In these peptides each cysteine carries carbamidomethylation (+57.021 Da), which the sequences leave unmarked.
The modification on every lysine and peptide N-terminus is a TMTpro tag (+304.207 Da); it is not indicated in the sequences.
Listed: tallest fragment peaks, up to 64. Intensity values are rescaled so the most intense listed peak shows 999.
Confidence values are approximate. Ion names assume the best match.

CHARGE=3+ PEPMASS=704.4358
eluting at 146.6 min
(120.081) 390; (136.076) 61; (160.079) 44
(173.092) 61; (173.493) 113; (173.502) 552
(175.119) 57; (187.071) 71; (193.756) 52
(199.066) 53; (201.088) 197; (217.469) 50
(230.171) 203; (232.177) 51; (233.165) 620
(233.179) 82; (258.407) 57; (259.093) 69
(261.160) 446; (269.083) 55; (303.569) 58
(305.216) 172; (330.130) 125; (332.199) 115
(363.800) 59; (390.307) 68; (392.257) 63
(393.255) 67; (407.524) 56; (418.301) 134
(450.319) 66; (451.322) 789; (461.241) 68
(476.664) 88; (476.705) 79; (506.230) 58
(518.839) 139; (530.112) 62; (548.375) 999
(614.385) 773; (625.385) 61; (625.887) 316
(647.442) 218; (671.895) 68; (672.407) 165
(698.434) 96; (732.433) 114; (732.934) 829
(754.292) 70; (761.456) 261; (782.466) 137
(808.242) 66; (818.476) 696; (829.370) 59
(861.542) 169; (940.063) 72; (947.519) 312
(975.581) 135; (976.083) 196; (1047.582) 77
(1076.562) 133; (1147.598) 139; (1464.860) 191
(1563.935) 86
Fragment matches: {"451.322": "y1", "548.375": "y2", "647.442": "y3", "861.542": "y5", "418.301": "b1", "518.839": "b4(2+)", "625.887": "b6(2+)", "1464.860": "b8", "732.934": "b8(2+)", "1563.935": "b9", "782.466": "b9(2+)", "390.307": "a1", "698.434": "precursor-H2O(3+)", "330.130": "DVD internal", "305.216": "cleaved tag"}
ID: IKGEVDVDVPK (99%)
Formula: C77[13C]21H166N16[15N]6O27
Theoretical neutral mass: 2110.2819 Da
Intensity explained: 37%
Bond coverage: 6 of 10
Source protein: AHNAK nucleoprotein (Ahnak, E9Q616)
Position in protein: 2384-2394
Organism: Mus musculus
Precursor neutral mass: 2110.286 Da
Residues whose order the peaks leave open: K2-E4, V5-D6, V7-D8

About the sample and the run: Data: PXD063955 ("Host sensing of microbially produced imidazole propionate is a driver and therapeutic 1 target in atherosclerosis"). Derived from Mus musculus. Digestion was done with trypsin. Acquired on Orbitrap Fusion with HCD.